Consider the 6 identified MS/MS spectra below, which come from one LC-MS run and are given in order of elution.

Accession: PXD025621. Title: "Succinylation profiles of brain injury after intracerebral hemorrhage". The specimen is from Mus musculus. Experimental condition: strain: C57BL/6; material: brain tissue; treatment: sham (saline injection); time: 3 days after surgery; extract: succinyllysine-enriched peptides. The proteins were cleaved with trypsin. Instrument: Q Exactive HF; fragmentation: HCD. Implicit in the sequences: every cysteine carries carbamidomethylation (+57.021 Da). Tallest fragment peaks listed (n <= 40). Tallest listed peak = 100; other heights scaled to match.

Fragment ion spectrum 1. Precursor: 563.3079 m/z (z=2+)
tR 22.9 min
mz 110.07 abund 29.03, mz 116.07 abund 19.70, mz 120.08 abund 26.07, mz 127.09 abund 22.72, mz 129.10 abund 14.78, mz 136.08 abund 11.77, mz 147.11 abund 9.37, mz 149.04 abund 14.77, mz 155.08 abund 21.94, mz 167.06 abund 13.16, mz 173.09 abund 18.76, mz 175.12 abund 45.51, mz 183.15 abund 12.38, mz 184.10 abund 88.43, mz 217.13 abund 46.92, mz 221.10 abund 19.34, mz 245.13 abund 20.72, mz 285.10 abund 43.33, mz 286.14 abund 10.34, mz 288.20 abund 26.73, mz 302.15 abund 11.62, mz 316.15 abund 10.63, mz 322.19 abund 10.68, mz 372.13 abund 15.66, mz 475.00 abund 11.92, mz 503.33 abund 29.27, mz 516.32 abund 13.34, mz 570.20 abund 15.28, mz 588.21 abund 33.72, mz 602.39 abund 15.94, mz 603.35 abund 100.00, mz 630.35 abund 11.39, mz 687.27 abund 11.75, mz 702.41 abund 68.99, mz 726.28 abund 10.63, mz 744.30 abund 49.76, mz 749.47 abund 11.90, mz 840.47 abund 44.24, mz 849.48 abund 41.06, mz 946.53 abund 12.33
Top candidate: GK(+100.02)PLMLNPR
Estimated probability: 90%
Labelled peaks:
| m/z | ion |
|---|---|
| 175.12 | y1 |
| 286.14 | b2 |
| 630.35 | y5 |
| 840.47 | y7 |

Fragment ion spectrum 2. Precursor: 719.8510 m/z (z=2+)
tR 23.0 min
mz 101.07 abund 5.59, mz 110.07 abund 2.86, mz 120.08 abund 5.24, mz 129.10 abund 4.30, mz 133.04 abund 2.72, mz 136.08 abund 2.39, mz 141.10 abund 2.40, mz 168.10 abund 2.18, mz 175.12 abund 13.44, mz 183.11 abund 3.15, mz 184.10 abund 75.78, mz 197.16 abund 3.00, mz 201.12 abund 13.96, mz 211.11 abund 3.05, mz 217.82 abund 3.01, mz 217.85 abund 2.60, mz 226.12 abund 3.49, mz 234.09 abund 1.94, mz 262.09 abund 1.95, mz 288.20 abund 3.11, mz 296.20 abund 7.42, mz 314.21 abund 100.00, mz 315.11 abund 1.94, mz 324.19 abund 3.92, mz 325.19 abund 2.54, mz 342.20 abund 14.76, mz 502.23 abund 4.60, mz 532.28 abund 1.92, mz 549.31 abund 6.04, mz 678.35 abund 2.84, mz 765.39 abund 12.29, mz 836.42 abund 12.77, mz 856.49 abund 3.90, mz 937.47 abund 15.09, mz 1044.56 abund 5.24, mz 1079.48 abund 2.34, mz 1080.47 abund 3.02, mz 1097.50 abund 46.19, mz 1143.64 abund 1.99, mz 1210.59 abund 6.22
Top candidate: K(+100.02)ICTASENFLR
Estimated probability: 99%
Labelled peaks:
| m/z | ion |
|---|---|
| 120.08 | imm. F |
| 133.04 | imm. C(cam) |
| 175.12 | y1 |
| 201.12 | a1 |
| 234.09 | internal CT-CO |
| 262.09 | internal CT |
| 288.20 | y2 |
| 314.21 | a2 |
| 324.19 | b2-H2O |
| 342.20 | b2 |
| 502.23 | b3 |
| 532.28 | y4-NH3 |
| 549.31 | y4 |
| 678.35 | y5 |
| 765.39 | y6 |
| 836.42 | y7 |
| 937.47 | y8 |
| 1079.48 | y9-H2O |
| 1080.47 | y9-NH3 |
| 1097.50 | y9 |
| 1210.59 | y10 |

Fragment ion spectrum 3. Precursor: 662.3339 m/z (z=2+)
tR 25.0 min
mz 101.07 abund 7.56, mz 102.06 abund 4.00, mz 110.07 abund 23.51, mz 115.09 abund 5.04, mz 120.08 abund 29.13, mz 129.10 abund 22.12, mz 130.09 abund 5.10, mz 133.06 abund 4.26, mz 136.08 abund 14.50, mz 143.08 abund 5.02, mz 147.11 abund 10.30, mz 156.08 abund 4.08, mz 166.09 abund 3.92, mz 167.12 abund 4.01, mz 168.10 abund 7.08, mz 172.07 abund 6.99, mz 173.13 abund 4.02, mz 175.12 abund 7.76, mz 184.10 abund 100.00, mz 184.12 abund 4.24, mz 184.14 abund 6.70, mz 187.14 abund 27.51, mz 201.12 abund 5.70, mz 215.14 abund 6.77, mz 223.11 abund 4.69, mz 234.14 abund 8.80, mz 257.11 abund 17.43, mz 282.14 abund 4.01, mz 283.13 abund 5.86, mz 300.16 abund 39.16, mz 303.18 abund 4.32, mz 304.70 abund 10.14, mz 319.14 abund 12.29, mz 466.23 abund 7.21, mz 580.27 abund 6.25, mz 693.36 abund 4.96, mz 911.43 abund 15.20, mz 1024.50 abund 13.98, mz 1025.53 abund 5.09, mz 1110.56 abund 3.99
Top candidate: AK(+100.02)LSMINTMSK
Estimated probability: 99%
Labelled peaks:
| m/z | ion |
|---|---|
| 129.10 | y1-H2O |
| 130.09 | y1-NH3 |
| 147.11 | y1 |
| 234.14 | y2 |
| 282.14 | b2-H2O |
| 283.13 | b2-NH3 |
| 300.16 | b2 |
| 466.23 | y4 |
| 580.27 | y5 |
| 693.36 | y6 |
| 911.43 | y8 |
| 1024.50 | y9 |

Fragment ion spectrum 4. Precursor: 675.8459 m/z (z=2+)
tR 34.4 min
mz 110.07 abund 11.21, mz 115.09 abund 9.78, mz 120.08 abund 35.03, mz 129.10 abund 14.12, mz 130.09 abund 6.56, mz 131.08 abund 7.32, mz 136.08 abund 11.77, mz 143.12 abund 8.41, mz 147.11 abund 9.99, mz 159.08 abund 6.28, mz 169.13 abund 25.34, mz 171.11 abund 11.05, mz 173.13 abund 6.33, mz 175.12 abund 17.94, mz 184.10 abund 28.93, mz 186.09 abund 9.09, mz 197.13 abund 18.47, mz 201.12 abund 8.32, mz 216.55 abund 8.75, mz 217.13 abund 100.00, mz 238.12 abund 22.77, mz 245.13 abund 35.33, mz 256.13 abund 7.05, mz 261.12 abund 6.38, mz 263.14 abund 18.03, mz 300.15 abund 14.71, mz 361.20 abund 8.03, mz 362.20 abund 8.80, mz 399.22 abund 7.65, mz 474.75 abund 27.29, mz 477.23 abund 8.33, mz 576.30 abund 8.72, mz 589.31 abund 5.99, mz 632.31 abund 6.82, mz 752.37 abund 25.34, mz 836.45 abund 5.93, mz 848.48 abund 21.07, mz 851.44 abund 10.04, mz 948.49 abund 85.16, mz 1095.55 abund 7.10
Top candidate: ASPFPVYK(+100.02)WR
Estimated probability: 99%
Labelled peaks:
| m/z | ion |
|---|---|
| 120.08 | imm. F |
| 131.08 | a2 |
| 136.08 | imm. Y |
| 159.08 | b2 |
| 175.12 | y1 |
| 238.12 | b3-H2O |
| 256.13 | b3 |
| 361.20 | y2 |
| 474.75 | y6²⁺ |
| 589.31 | y3 |
| 752.37 | y4 |
| 851.44 | y5 |
| 948.49 | y6 |
| 1095.55 | y7 |

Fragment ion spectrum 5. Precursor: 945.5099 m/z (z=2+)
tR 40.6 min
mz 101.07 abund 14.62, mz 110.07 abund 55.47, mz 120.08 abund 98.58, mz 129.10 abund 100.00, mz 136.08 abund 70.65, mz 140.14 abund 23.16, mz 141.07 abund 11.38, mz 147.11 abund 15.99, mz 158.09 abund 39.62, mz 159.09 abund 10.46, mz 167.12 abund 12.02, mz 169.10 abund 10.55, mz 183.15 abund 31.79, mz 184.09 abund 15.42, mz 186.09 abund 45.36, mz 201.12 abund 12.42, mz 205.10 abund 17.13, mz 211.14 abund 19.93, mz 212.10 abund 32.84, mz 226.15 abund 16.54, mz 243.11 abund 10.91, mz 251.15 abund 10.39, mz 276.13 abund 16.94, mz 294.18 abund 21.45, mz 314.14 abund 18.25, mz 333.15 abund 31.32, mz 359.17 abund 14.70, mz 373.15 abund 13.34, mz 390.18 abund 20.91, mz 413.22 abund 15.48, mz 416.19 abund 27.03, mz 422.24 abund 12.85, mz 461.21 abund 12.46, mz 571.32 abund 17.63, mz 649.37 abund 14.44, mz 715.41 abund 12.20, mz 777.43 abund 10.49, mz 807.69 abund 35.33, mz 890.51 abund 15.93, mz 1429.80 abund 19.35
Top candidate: NAFGAPLTK(+100.02)LQNIQFK
Estimated probability: 99%
Labelled peaks:
| m/z | ion |
|---|---|
| 101.07 | imm. Q |
| 120.08 | imm. F |
| 129.10 | y1-H2O |
| 147.11 | y1 |
| 158.09 | a2 |
| 186.09 | b2 |
| 276.13 | internal AFG |
| 294.18 | y2 |
| 333.15 | b3 |
| 373.15 | b4-NH3 |
| 390.18 | b4 |
| 422.24 | y3 |
| 461.21 | b5 |
| 649.37 | y5 |
| 715.41 | y11²⁺ |
| 777.43 | y6 |
| 890.51 | y7 |
| 1429.80 | y11 |

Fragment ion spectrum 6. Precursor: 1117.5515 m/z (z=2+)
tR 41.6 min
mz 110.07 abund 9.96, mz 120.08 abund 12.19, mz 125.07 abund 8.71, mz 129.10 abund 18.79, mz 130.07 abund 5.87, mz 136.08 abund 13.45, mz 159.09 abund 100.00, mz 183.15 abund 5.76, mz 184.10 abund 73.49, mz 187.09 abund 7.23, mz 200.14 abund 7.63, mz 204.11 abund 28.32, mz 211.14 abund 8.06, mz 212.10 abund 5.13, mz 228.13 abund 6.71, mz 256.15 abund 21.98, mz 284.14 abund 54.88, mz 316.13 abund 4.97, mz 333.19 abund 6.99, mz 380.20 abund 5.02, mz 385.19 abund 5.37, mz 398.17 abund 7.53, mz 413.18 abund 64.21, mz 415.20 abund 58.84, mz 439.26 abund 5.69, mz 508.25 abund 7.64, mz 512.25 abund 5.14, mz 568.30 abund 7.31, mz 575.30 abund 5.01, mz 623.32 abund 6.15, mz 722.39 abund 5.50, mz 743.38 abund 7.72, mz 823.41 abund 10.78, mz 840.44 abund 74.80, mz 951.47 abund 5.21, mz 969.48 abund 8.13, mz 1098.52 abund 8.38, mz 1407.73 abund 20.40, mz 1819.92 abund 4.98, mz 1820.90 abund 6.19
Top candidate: WK(+100.02)PWEPLVEEPPANQWK
Estimated probability: 99%
Labelled peaks:
| m/z | ion |
|---|---|
| 129.10 | y1-H2O |
| 159.09 | imm. W |
| 183.15 | internal PL-CO |
| 211.14 | internal PL |
| 256.15 | internal PW-CO |
| 284.14 | internal PW |
| 316.13 | internal WE |
| 333.19 | y2 |
| 398.17 | b2-NH3 |
| 413.18 | internal PWE |
| 415.20 | b2 |
| 439.26 | internal EPLV |
| 508.25 | internal PPANQ |
| 512.25 | b3 |
| 568.30 | internal PLVEE |
| 575.30 | y4 |
| 623.32 | internal PWEPL |
| 722.39 | internal PWEPLV |
| 743.38 | y6 |
| 823.41 | y7-NH3 |
| 840.44 | y7 |
| 969.48 | y8 |
| 1098.52 | y9 |
| 1407.73 | y12 |